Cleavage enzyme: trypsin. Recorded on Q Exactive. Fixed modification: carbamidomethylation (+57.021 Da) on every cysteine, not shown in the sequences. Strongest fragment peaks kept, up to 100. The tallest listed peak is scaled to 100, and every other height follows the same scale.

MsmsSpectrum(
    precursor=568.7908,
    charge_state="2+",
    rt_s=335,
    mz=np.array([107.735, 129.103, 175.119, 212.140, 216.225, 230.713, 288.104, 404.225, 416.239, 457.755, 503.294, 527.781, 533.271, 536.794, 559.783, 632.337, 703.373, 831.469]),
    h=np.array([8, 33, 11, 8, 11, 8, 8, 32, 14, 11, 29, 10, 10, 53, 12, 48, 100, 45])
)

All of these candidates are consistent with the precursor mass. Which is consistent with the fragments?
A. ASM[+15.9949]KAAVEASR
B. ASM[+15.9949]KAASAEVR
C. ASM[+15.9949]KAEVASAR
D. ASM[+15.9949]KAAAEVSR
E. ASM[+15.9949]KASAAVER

C.

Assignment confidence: secure
Fragment ions: 175.119 (y1); 288.104 (b3-H2O); 404.225 (y4); 416.239 (y8 2+); 503.294 (y5); 533.271 (y10 2+); 536.794 (parent-CH4SO 2+); 559.783 (parent-H2O 2+); 632.337 (y6); 703.373 (y7); 831.469 (y8)